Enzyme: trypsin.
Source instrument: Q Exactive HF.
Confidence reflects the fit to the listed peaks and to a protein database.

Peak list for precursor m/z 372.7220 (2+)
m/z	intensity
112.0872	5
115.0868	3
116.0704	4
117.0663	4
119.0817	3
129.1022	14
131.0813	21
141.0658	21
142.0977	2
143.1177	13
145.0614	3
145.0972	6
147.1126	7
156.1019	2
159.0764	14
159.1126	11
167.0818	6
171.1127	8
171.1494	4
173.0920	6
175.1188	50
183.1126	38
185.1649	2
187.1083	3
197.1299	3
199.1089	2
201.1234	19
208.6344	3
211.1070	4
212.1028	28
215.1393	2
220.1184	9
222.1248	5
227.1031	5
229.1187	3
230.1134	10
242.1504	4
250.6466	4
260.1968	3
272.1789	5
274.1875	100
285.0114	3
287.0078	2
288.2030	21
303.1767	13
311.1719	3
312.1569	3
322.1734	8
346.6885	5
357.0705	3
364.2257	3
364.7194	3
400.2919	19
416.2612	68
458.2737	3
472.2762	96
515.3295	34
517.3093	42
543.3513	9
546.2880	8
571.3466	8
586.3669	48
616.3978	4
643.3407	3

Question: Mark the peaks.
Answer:
175.12 y1
303.18 y2
416.26 y3
515.33 y4
586.37 y5
159.08 b2
230.11 b3
141.07 b2-H2O
212.10 b3-H2O
311.17 b4-H2O
131.08 a2
112.09 immonium R-NH3

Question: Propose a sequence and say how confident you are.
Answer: GTAVLQR
Conf.: probable, 95%

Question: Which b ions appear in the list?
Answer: b2 and b3.

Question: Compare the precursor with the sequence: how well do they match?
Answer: Theoretical m/z 372.7218; mass error +0.6 ppm.